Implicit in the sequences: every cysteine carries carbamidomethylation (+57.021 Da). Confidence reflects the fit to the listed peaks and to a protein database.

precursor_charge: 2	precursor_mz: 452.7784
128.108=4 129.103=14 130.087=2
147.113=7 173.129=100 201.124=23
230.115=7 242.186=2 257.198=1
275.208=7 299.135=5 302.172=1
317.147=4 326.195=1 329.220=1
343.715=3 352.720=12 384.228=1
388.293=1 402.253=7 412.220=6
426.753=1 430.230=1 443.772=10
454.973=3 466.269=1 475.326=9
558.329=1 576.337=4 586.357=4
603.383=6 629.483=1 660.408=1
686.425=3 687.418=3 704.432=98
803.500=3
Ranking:
#1 TVTQSLKK, 0.99
Mods: none | Monoisotopic mass: 903.5389 Da | Explained intensity: 94% | Bonds covered: 7 of 7 | From protein: Tumor necrosis factor receptor superfamily member 11B (TNFRSF11B, O00300) | Taxon: Homo sapiens
What each peak is: 173.13 a2, 704.43 y6, 201.12 b2, 129.10 y1-18, 352.72 y6^2, 443.77 prec-18^2, 475.33 y4, 275.21 y2, 230.12 int. TQ, 402.25 y7^2, 147.11 y1, 603.38 y5, 412.22 b4-18, 299.14 int. TQS-18, 317.15 int. TQS, 586.36 y5-17, 686.43 y6-18, 343.72 y6-18^2, 803.50 y7, 130.09 y1-17, 242.19 int. LK, 430.23 b4, 257.20 y2-18, 388.29 y3, 329.22 int. SLK, 302.17 b3

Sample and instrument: Source species: Homo sapiens. The peptides result from digestion with trypsin. The data were collected using HCD fragmentation.